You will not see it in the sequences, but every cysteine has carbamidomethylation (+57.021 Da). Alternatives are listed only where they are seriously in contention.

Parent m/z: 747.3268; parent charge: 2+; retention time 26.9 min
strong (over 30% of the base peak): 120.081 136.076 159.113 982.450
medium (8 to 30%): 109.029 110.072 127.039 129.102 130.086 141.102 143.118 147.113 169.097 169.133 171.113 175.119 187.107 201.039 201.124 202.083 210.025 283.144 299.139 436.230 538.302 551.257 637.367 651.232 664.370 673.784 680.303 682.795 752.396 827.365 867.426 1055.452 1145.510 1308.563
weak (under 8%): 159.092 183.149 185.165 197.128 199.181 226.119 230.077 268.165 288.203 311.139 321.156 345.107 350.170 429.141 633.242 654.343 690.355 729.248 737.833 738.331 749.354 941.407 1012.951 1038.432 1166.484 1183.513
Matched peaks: 136.076 imm(Y), 120.081 imm(F), 175.119 y1+, 283.144 a2+, 1055.452 y8+, 680.303 y5+, 827.365 y6+, 436.230 y3+, 551.257 y4+, 1166.484 y9-NH3+, 941.407 y7+, 1183.513 y9+, 311.139 b2+, 1038.432 y8-NH3+
Sequence: FYQNNFEDNFR - near certain
Modifications: none
Calculated mass: 1492.6371 Da
Precursor error: +1.3 ppm
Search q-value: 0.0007
Protein's organism: Plasmodium falciparum
Stretches of unproven order: F1-Y2, N9-F10

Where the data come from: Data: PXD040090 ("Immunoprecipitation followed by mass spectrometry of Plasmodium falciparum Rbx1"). Sample from Plasmodium falciparum 3D7. Cleavage enzyme: trypsin. The fragmentation method was HCD, and the measurements were made on Q Exactive HF.